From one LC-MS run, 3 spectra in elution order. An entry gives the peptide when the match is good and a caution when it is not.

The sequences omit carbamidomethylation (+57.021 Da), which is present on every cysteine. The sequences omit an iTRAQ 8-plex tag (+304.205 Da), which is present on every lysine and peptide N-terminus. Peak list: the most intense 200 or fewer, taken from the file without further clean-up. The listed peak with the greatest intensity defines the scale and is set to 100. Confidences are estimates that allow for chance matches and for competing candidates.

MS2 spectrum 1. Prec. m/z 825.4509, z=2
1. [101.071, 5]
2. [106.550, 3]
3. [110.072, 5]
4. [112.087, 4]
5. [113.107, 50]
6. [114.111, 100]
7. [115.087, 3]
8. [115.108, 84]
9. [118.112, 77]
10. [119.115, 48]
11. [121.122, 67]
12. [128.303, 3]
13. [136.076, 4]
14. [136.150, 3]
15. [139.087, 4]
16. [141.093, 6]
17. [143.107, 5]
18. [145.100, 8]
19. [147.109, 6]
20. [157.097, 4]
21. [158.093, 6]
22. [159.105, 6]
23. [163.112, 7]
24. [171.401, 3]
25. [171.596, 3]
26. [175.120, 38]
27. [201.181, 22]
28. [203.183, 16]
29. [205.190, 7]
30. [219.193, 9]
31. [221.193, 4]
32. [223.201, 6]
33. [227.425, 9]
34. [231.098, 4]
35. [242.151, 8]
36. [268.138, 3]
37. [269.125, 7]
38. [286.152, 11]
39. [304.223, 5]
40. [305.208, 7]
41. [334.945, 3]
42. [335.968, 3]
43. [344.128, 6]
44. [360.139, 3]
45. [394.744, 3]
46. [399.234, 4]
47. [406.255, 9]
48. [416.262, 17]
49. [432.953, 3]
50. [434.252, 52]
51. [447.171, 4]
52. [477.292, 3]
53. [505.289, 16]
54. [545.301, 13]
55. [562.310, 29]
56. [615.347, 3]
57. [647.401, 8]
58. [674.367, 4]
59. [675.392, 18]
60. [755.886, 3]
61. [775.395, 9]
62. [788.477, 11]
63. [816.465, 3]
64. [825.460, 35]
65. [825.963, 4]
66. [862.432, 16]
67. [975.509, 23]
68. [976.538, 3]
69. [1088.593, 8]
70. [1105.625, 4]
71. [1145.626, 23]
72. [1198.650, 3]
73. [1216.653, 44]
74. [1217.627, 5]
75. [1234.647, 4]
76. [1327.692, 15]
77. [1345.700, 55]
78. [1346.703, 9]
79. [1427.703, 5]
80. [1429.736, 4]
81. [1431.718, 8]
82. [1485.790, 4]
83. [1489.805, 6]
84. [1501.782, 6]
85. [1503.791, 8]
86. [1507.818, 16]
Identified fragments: 175.120 y(1) +R, 416.262 y(3) +LQ, 545.301 y(4) +E, 775.395 y(6) +TE, 862.432 y(7) +S, 975.509 y(8) +L, 1088.593 y(9) +I, 1145.626 y(10) +G, 1216.653 y(11) +A, 434.252 b(1) +E, 505.289 b(2) +A, 562.310 b(3) +G, 675.392 b(4) +I, 788.477 b(5) +L, 1105.625 b(8) +STE, 1234.647 b(9) +E, 158.093 y(1)-NH3, 286.152 y(2)-NH3, 399.234 y(3)-NH3, 1198.650 y(11)-H2O, 406.255 a(1), 477.292 a(2), 647.401 a(4), 816.465 parent-H2O^2, 231.098 internal TE, 242.151 internal LQ, 360.139 internal TEE, 447.171 internal STEE, 101.071 imm Q, 112.087 imm R-NH3, 113.107 tag reporter, 114.111 tag reporter, 115.108 tag reporter, 118.112 tag reporter, 119.115 tag reporter, 121.122 tag reporter
Possible peptides:
- EAGILSTEELQR, 99%

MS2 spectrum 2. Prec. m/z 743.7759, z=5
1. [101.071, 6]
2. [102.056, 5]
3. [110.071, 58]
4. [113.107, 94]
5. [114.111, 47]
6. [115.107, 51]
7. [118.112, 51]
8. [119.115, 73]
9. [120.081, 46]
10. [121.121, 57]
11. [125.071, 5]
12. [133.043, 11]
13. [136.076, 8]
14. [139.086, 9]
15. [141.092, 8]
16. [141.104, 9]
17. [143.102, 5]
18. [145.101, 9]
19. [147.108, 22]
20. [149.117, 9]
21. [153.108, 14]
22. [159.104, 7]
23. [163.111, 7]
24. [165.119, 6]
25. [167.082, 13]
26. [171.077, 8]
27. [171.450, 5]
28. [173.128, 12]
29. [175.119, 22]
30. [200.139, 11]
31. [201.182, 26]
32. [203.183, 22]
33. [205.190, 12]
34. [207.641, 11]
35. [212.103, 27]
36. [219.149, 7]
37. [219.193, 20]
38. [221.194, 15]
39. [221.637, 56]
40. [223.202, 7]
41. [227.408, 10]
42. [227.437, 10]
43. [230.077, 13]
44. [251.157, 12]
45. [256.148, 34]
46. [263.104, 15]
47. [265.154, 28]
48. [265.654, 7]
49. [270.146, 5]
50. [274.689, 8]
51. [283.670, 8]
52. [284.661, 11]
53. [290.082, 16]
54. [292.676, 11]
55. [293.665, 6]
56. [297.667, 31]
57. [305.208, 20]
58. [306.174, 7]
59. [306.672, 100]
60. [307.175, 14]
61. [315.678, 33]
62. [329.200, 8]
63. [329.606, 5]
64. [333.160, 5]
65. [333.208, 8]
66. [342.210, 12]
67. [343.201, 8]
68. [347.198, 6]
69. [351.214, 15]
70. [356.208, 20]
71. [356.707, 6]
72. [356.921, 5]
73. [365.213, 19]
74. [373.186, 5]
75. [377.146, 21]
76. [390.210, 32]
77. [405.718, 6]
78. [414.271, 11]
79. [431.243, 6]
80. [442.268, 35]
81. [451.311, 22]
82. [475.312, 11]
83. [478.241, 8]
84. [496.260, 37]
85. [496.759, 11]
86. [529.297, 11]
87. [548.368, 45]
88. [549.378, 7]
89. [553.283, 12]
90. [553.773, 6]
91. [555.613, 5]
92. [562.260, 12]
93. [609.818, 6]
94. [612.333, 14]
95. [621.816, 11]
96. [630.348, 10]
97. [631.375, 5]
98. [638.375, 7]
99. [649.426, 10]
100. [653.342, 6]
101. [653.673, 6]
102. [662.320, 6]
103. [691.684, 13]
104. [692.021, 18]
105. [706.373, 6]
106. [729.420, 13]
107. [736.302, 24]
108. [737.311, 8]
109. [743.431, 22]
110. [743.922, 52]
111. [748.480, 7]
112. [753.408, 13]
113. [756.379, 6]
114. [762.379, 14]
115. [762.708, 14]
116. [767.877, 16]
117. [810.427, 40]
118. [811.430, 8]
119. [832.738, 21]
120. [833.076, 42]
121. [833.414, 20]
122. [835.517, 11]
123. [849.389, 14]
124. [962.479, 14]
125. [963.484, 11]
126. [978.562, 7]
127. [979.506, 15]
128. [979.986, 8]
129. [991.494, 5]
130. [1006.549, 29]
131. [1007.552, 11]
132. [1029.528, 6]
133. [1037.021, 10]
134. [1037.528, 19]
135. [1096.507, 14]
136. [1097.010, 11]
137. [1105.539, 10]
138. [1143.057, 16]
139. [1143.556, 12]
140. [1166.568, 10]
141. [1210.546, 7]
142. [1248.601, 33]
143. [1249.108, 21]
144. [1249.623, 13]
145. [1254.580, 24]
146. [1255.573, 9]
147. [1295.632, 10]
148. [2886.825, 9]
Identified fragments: 175.119 y(1) +R, 390.210 y(3) +NT, 562.260 y(5) +GD, 1143.057 y(16)^2, 762.379 y(16)^3, 1248.601 y(18)^2 +PN, 832.738 y(18)^3, 442.268 b(1) +H, 221.637 b(1)^2, 529.297 b(2) +S, 265.154 b(2)^2, 630.348 b(3) +T, 315.678 b(3)^2, 729.420 b(4) +V, 365.213 b(4)^2, 991.494 b(6) +FD, 496.260 b(6)^2, 1105.539 b(7) +N, 553.283 b(7)^2, 609.818 b(8)^2 +L, 373.186 y(3)-NH3, 256.148 b(2)-H2O^2, 612.333 b(3)-H2O, 306.672 b(3)-H2O^2, 356.208 b(4)-H2O^2, 706.373 b(10)-H2O^2, 414.271 a(1), 377.146 internal FDN, 102.056 imm E, 110.071 imm H, 133.043 imm C(cam), 136.076 imm Y, 113.107 tag reporter, 114.111 tag reporter, 115.107 tag reporter, 118.112 tag reporter, 119.115 tag reporter, 121.121 tag reporter, 265.654 b(2)^2 iso1, 307.175 b(3)-H2O^2 iso1, 356.707 b(4)-H2O^2 iso1, 496.759 b(6)^2 iso1, 762.708 y(16)^3 iso1, 833.076 y(18)^3 iso1, 833.414 y(18)^3 iso2, 1143.556 y(16)^2 iso1, 1249.108 y(18)^2 iso1
Possible peptides:
- HSTVFDNLPNPEDRKN(deam)YELLCGDNTR isolated at M+1, 60%
- HSTVFDNLPNPEDRKNYELLCGDNTR isolated at M+2, 15%
- HSTVFDNLPN(deam)PEDRKNYELLCGDNTR isolated at M+1, 15%
Either deamidation, or the instrument picked a heavier isotope.

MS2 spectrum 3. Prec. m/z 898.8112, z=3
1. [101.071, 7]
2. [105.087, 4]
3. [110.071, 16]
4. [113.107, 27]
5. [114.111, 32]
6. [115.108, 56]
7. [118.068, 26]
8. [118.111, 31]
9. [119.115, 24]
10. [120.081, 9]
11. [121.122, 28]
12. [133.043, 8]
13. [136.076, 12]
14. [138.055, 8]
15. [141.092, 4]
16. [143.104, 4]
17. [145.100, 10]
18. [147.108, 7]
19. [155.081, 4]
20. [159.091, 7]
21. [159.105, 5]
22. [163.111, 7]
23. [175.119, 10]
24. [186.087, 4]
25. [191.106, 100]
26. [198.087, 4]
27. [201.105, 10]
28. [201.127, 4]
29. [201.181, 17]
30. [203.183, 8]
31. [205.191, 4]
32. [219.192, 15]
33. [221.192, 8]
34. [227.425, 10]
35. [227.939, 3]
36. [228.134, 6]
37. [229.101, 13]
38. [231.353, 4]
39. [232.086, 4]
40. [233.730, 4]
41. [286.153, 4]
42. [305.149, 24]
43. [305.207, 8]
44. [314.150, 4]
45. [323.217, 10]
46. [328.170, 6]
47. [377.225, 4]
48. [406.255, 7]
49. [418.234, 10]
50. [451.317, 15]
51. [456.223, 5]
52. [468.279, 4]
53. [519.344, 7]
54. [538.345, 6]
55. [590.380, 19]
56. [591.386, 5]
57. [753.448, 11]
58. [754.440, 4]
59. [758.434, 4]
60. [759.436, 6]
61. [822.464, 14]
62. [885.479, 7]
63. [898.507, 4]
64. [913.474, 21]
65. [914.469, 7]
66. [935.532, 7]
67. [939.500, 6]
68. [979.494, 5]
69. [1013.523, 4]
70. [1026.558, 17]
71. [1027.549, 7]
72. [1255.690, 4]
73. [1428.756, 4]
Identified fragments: 451.317 y(1) +K, 538.345 y(2) +S, 519.344 b(2) +TL, 590.380 b(3) +A, 753.448 b(4) +Y, 913.474 b(5) +C, 1026.558 b(6) +I, 885.479 a(5), 101.071 imm Q, 133.043 imm C(cam), 136.076 imm Y, 113.107 tag reporter, 114.111 tag reporter, 115.108 tag reporter, 118.111 tag reporter, 119.115 tag reporter, 121.122 tag reporter, 591.386 b(3) iso1
Possible peptides:
- TLAYCIPMVQSLQAM(ox)QSK isolated at M+1, 45%
- TLAYCIPM(ox)VQSLQAMQSK isolated at M+1, 30%
- TLAYCIP(ox)MVQSLQAMQSK isolated at M+1, 10%
The fragments leave the site open.

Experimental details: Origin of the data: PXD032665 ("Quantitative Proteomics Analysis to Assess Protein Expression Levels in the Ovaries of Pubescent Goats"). organism=Capra hircus. The sample: strain: Anhui white goat; material: ovary; itraq mix: prepubertal and pubertal ovaries. Digestion enzyme: trypsin. The mass spectrometer used for acquisition was Q Exactive HF.